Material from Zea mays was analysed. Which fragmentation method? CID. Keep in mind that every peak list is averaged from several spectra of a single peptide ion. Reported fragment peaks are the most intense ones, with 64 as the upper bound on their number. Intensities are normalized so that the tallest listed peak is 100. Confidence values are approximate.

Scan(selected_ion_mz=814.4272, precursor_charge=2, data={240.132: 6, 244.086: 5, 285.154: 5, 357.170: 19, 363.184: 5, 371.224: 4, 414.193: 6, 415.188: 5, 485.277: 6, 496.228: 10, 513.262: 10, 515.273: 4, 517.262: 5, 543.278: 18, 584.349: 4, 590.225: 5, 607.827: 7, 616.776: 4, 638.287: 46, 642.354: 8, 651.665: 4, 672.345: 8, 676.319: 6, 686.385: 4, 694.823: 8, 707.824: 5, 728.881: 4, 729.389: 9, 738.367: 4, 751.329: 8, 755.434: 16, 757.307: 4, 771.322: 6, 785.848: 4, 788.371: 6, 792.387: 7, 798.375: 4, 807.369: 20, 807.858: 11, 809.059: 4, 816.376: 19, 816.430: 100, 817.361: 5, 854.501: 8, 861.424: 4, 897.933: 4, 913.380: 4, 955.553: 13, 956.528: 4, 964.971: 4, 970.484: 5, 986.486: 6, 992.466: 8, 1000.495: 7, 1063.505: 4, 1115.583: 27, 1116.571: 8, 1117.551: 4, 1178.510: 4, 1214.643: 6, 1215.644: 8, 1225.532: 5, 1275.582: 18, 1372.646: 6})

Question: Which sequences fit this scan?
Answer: GNLEVC(+57.02)TVLVHTGTK, confident, 99%

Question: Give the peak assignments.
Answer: 285.154 (b3), 357.170 (NLE internal), 414.193 (b4), 496.228 (b5-NH3), 513.262 (b5), 543.278 (y5), 607.827 (y11^2), 642.354 (y6), 672.345 (y12^2), 728.881 (y13^2), 755.434 (y7), 757.307 (b7-NH3), 854.501 (y8), 955.553 (y9), 986.486 (b9), 1115.583 (y10), 1116.571 (y10+i), 1214.643 (y11), 1215.644 (y11+i)

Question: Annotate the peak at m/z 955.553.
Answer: m/z 955.553: y9, the last 9 residues (TVLVHTGTK), charge 1+.

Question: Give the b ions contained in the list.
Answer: b3, b4, b5 and b9.

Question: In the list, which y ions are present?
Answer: y5, y6, y7, y8, y9, y10, y11, y12 and y13.